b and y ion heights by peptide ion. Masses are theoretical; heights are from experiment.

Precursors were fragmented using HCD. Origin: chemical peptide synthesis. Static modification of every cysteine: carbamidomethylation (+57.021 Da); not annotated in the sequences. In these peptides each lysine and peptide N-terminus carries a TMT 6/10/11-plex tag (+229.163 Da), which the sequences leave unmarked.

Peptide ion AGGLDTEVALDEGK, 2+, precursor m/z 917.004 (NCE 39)
```
301.207,41.99 "b1"
358.229,16.00 "b2"
376.276,23.00 "y1"
415.250,30.00 "b3"
433.297,58.98 "y2"
528.334,20.00 "b4"
562.340,77.00 "y3"
643.361,100.00 "b5"
677.367,31.01 "y4"
744.409,15.00 "b6"
790.451,24.00 "y5"
861.488,37.01 "y6"
873.452,62.01 "b7"
960.556,17.00 "y7"
972.520,33.01 "b8"
1043.557,27.00 "b9"
1089.599,7.00 "y8"
1156.641,10.00 "b10"
1190.647,24.00 "y9"
1271.668,26.00 "b11"
1305.674,7.00 "y10"
1400.711,7.00 "b12"
1457.732,3.00 "b13"
1475.779,3.00 "y12"
1532.801,5.00 "y13"
```

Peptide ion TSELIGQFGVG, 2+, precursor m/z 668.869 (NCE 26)
```
175.108,8.00 "y2"
232.129,4.00 "y3"
379.198,9.00 "y4"
418.250,2.00 "b2"
547.292,6.00 "b3"
564.278,3.00 "y6"
660.377,58.98 "b4"
773.461,83.01 "b5"
830.482,21.00 "b6"
958.541,100.00 "b7"
1105.609,21.00 "b8"
1162.631,54.00 "b9"
```

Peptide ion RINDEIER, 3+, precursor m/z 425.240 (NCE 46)
```
175.119,100.00 "y1"
193.639,14.00 "b1 2+"
250.181,1.00 "b2 2+"
304.162,28.00 "y2"
307.203,10.00 "b3 2+"
364.716,54.98 "b4 2+"
386.271,5.00 "b1"
417.246,17.00 "y3"
429.238,9.00 "b5 2+"
499.355,4.00 "b2"
546.288,15.00 "y4"
613.398,4.00 "b3"
661.315,5.00 "y5"
728.425,11.00 "b4"
775.358,3.00 "y6"
857.468,2.00 "b5"
888.442,2.00 "y7"
```

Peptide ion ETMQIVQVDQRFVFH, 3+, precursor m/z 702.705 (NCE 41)
```
156.077,100.00 "y1"
303.145,11.00 "y2"
359.213,11.00 "b1"
402.214,1.00 "y3"
417.224,2.00 "y6 2+"
460.260,27.00 "b2"
549.282,1.00 "y4"
591.301,35.01 "b3"
705.383,2.00 "y5"
719.360,58.01 "b4"
779.416,6.00 "b11 2+"
832.444,18.01 "b5"
833.442,20.00 "y6"
852.951,2.00 "b12 2+"
931.512,5.00 "b6"
948.469,3.00 "y7"
1047.537,3.00 "y8"
1059.571,2.00 "b7"
1175.596,4.00 "y9"
1273.666,2.00 "b9"
1274.664,3.00 "y10"
```

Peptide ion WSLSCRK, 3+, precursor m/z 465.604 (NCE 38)
```
266.692,6.00 "y2 2+"
346.707,4.00 "y3 2+"
376.276,100.00 "y1"
390.223,5.00 "y4 2+"
416.250,21.00 "b1"
446.765,6.00 "y5 2+"
490.281,29.00 "y6 2+"
503.282,75.00 "b2"
510.268,14.00 "b6 2+"
616.366,39.99 "b3"
703.398,20.00 "b4"
863.428,5.00 "b5"
979.556,6.00 "y6"
```

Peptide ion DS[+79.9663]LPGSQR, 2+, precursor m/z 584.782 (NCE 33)
```
175.119,35.01 "y1"
303.178,7.00 "y2"
345.197,54.98 "b1"
390.210,4.00 "y3"
447.231,5.00 "y4"
512.195,30.00 "b2"
544.284,100.00 "y5"
625.280,6.00 "b3"
657.368,56.01 "y6"
779.354,3.00 "b5"
824.366,11.00 "y7"
994.444,3.00 "b7"
```

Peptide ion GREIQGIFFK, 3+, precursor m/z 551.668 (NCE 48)
```
222.150,38.65 "b2 2+"
286.671,29.54 "b3 2+"
287.192,9.09 "b1"
343.213,7.95 "b4 2+"
376.276,100.00 "y1"
407.243,27.27 "b5 2+"
435.753,65.92 "b6 2+"
443.293,11.36 "b2"
492.295,20.46 "b7 2+"
523.344,80.66 "y2"
565.830,10.23 "b8 2+"
572.335,12.50 "b3"
639.364,2.27 "b9 2+"
670.413,51.12 "y3"
685.419,13.64 "b4"
783.497,4.54 "y4"
813.478,9.09 "b5"
840.518,9.09 "y5"
870.500,22.73 "b6"
983.584,6.82 "b7"
1130.652,2.27 "b8"
```